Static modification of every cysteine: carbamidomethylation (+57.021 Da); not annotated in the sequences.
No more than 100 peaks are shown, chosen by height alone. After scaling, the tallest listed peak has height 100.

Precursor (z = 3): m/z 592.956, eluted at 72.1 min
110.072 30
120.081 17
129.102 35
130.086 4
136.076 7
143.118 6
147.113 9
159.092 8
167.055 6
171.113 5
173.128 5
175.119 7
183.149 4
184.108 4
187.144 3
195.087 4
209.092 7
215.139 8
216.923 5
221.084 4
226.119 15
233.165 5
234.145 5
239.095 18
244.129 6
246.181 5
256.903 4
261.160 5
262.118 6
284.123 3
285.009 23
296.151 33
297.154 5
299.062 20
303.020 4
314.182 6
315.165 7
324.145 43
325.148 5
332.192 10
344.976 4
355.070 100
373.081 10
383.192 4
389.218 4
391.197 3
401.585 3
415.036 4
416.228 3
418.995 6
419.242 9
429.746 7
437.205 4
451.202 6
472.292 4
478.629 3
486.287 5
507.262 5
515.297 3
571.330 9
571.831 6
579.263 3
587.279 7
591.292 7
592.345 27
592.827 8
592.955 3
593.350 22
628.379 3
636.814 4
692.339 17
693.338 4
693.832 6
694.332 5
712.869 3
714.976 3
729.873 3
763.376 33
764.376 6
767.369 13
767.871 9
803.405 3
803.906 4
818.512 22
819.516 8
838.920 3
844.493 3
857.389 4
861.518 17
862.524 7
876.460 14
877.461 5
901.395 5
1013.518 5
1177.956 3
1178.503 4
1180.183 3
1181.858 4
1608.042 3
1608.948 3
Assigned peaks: 175.12 is y1; 419.24 is y3; 591.29 is y5; 296.15 is y5++; 692.34 is y6; 763.38 is y7; 876.46 is y8; 1013.52 is y9; 507.26 is y9++; 587.28 is y10++; 636.81 is y11++; 693.83 is y12++; 767.37 is y13++; 244.13 is b2; 391.20 is b3; 901.40 is b7; 451.20 is b7++; 226.12 is b2-H2O; 592.96 is prec+++; 110.07 is H immonium; 120.08 is F immonium; 693.34 is y6 isotope; 694.33 is y12++ isotope; 764.38 is y7 isotope; 767.87 is y13++ isotope; 877.46 is y8 isotope
Putative peptide: DKFNVCHLATGDMLR (0.99)
Calculated mass: 1775.8447 Da; Matched intensity: 30%; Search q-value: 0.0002; Protein: Adenylate kinase (ADK1, A0A0F7SFP0); Observed mass: 1775.846 Da; Order not fixed by the main ion series: D1-K2, G11-D12, M13-L14

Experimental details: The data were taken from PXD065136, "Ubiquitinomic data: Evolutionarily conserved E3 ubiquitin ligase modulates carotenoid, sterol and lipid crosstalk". Species sampled: Phaffia rhodozyma. Sample details: strain: CBS 6938; genotype: wild type; material: cells; time: 12 h culture; extract: K-ε-GG ubiquitin remnant peptide enrichment. The digest was prepared with trypsin. Instrument used: Q Exactive HF-X. Fragmentation used: HCD.